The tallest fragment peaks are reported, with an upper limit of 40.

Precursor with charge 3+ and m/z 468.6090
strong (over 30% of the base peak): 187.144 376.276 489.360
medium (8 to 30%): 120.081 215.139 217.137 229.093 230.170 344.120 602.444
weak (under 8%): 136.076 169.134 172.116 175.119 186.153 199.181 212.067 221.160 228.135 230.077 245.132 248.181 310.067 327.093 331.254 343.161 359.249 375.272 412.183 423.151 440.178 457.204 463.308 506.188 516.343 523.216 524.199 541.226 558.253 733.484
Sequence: TLNNDIMLIK(+229.16), probability 0.85 or TLNNDIMLLK(+229.16), probability 0.15
Leucine and isoleucine cannot be told apart here.
Modified residues: a TMT 6/10/11-plex tag on K10; Error: -0.4 ppm; Explained intensity: 76%; Backbone bonds with an ion: 6 of 9; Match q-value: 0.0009
Matched peaks for the first candidate:
y(1) 376.28
y(2) 489.36
y(3) 602.44
y(4) 733.48
b(2) 215.14
b(5) 558.25
y(1)-NH3 359.25
b(5)-NH3 541.23
a(2) 187.14
internal IM-CO 217.14
internal LN 228.14
internal NN 229.09
internal ND 230.08
internal IM 245.13
internal NDI 343.16
internal NND 344.12
internal LNND 457.20
cleaved tag 230.17

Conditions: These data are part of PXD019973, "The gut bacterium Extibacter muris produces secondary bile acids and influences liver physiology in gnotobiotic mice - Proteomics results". The material is from Mus musculus. The sample: material: liver. Digestion: trypsin. Data acquired on Q Exactive HF.